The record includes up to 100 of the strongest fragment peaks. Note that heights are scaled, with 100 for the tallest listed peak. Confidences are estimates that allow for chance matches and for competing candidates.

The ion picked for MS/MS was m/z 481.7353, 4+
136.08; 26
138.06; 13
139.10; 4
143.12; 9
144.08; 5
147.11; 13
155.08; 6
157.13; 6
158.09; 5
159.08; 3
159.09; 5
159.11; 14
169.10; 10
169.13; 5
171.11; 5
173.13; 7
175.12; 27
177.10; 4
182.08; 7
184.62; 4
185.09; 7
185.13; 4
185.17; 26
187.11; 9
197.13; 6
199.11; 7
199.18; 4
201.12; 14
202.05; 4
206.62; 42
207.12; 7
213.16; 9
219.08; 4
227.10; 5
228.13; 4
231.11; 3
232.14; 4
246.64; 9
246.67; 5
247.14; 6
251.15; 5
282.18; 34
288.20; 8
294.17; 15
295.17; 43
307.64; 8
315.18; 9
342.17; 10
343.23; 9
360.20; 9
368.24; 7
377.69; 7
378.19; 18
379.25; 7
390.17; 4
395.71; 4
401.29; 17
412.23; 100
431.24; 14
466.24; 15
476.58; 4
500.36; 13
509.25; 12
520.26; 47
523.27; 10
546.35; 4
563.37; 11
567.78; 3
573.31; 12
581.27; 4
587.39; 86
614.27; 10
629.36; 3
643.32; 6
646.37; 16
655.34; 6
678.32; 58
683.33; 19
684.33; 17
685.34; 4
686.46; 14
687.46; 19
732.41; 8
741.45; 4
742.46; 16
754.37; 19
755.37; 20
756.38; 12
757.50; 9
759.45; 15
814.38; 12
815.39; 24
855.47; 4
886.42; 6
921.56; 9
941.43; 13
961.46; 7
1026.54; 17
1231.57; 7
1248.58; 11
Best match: [+42.0106]-M[+15.9949]PDGNILSTIAAIC[+57.0215]DFK [fairly high, 90%]
Modifications: acetylation on the N-terminus, oxidation on M1 and carbamidomethylation on C14
Formula: C83H134N20O28S2
Calculated monoisotopic mass: 1922.9118 Da
Precursor mass error: +0.2 ppm
Cleavages seen: 7 of 16
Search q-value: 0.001
From protein: DUF3251 domain-containing protein (TUM16652_33860, A0ABD0BZK3)
Protein positions: 1-17
Species: Enterobacter cloacae
Observed mass: 1922.912 Da
Peak identities: y(1) (147.11) | y(2) (294.17) | y(9)++ (520.26) | y(10)++ (563.37) | b(5) (573.31) | b(13)++ (678.32) | b(6) (686.46) | b(8) (886.42)

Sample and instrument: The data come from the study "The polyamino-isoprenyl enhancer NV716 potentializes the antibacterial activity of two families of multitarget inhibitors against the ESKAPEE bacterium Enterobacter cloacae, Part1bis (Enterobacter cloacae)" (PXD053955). Organism of origin: Enterobacter cloacae. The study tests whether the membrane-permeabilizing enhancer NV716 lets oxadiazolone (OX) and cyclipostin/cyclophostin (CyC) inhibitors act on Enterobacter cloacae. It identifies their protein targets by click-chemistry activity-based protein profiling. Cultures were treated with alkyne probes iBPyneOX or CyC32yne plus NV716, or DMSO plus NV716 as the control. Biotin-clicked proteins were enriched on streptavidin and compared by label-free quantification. Conditions of this sample: strain: ATCC 23355; material: cell lysate; extract: streptavidin enrichment of click-labelled proteins. Proteins were proteolysed with trypsin. Spectrometer: Q Exactive Plus. Expect fragment mass errors of up to 0.5 m/z.